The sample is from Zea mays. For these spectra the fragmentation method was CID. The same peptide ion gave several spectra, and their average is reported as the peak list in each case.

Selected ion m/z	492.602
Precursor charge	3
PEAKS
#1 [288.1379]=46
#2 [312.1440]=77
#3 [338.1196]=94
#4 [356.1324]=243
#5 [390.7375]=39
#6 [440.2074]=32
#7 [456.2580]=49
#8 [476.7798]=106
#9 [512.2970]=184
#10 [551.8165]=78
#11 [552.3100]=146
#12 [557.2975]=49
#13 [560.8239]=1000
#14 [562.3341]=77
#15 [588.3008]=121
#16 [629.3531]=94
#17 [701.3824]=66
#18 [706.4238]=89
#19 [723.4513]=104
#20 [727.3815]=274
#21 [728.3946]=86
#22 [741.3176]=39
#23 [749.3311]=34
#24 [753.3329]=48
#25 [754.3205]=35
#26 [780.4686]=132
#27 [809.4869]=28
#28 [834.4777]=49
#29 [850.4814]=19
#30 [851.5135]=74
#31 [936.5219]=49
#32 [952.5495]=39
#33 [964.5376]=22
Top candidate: SMHPATAGPVVRPR
Estimated probability: 0.99
Formula: C63H106N22O17S; Calculated mass: 1474.7827 Da; Intensity explained: 70%; Backbone bonds with an ion: 7 of 13
Peak assignments:
y11 2+ 560.8239
b3 356.1324
y10 2+ 512.2970
y11-NH3 2+ 552.3100
y7 780.4686
y9 2+ 476.7798
y6 723.4513
y12 2+ 629.3531
b3-H2O 338.1196
y6-NH3 706.4238
y11-H2O 2+ 551.8165
y8 851.5135
y8-NH3 834.4777
b8 753.3329
y9 952.5495
y7 2+ 390.7375